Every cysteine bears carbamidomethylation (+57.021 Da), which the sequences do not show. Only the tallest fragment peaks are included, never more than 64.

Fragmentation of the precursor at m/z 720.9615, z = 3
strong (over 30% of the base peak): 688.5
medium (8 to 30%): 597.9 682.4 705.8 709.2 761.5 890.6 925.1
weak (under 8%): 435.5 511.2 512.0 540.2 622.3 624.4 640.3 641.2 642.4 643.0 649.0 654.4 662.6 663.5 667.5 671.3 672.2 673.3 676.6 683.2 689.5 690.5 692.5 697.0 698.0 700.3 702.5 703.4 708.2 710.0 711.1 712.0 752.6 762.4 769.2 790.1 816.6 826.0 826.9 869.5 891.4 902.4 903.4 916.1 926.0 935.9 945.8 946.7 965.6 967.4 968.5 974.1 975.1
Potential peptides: {"AAQSPQQHSSGDPTEEES[+79.9663]PV": "very high, 99%"}
Mods: phosphorylation on S18
Chemical formula: C84H130N25O40P
Calculated mass: 2159.8645 Da
Bonds covered: 7 of 19
From protein: Monocarboxylate transporter 1 (Slc16a1, P53986)
Position in protein: 474-493
Taxon: Mus musculus
Neutral mass: 2159.863 Da
Residues whose order the peaks leave open: A1-Q3, P5-D12, P13-T14, S18-V20
Fragment annotation: b12++ (597.9), y5 (640.3), precursor-H3PO4+++ (688.5), b14++ (697.0), b15++ (761.5), b16++ (826.0), b17++ (890.6), y16++ (902.4), b18-H3PO4++ (925.1), y17++ (945.8), y8 (967.4), y8 iso1 (968.5)

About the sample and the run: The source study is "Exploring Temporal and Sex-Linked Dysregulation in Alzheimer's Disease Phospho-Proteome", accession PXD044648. Biological source: Mus musculus. The proteins had been digested by trypsin. The measurements used LTQ Orbitrap Elite as the mass spectrometer and CID for fragmentation. Expect fragment mass errors of up to 0.5 m/z.